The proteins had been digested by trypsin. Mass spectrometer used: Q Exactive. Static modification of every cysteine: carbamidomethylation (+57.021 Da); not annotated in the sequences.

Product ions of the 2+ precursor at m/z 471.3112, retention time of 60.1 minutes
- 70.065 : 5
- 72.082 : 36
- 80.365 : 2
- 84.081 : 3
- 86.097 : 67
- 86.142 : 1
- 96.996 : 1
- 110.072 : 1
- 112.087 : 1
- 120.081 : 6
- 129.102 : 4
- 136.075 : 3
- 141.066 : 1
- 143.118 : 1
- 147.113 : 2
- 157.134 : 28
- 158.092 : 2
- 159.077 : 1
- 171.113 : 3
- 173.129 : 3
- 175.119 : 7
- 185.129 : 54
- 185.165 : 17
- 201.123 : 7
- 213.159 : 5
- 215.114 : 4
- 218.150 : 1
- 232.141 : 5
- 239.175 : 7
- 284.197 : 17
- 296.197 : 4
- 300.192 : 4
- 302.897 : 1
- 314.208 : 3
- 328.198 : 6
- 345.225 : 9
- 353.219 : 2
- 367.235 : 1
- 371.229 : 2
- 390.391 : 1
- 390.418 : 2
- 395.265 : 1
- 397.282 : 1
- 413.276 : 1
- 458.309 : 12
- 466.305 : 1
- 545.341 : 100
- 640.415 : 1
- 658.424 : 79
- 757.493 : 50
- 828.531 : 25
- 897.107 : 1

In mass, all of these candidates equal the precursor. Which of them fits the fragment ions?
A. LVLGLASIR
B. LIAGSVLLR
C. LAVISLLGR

Candidate C: LAVISLLGR. The number of matched b and y ions is 3 for A, 2 for B and 11 for C.

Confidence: 99%
Marked peaks:
ion	m/z
y_5	545.341
y_6	658.424
imm L/I	86.097
b_2	185.129
y_7	757.493
imm V	72.082
a_2	157.134
y_8	828.531
VI-CO internal	185.165
b_3	284.197
y_4	458.309
y_3	345.225
IS internal	201.123
y_1	175.119
y_3-NH3	328.198
y_2	232.141
VI internal	213.159
ISL-H2O internal	296.197
y_2-NH3	215.114
VIS internal	300.192
AV internal	171.113
ISL internal	314.208
IS-CO internal	173.129
y_1-NH3	158.092
AVIS internal	371.229
y_6-H2O	640.415
b_5-H2O	466.305
AV-CO internal	143.118
VISL internal	413.276
b_4	397.282
imm R-NH3	112.087